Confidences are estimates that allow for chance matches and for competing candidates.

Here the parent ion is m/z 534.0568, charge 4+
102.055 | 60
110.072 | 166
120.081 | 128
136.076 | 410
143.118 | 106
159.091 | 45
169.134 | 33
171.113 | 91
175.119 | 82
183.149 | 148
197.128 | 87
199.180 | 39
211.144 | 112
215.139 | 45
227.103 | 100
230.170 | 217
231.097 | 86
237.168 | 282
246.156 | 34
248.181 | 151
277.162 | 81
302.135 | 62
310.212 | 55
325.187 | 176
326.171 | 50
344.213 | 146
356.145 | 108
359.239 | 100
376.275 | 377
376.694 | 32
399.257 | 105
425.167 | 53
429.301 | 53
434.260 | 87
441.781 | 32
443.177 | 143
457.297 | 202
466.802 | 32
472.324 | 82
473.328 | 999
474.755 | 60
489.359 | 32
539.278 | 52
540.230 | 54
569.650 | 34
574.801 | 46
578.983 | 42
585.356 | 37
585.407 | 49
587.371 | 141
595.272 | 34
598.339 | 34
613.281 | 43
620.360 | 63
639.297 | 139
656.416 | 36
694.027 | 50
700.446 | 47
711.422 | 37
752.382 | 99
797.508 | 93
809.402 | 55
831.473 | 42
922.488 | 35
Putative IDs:
1. VAPEESPVLLTEAPLNPK(+229.16) (prob. 0.99)
Calculated mass: 2132.1932 Da; Precursor error: +2.3 ppm; Protein: Skeletal muscle actin 1 (ActSK1, A0A0B5J9E4); Protein positions: 97-114; Neutral mass: 2132.198 Da; Order not fixed by the main ion series: V1-A2, P3-S6, P7-V8, L10-A13, P14-L15
Fragment ions:
- 102.055: immonium E
- 143.118: a2
- 171.113: b2
- 230.170: intact tag
- 237.168: y2++
- 302.135: TEA internal
- 310.212: PVL internal
- 325.187: PLN internal
- 356.145: PEE internal
- 376.275: y1
- 399.257: y5++
- 443.177: PEES internal
- 473.328: y2
- 540.230: PEESP internal
- 587.371: y3
- 595.272: b6-H2O
- 613.281: b6
- 639.297: PEESPV internal
- 797.508: y5
- 809.402: b8
- 922.488: b9

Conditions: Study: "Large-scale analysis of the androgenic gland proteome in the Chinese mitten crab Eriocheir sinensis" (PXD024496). Origin (species): Eriocheir sinensis. Experimental condition: material: androgenic gland. Proteolysis was carried out with trypsin. MS2 spectra: HCD, acquired on Q Exactive HF.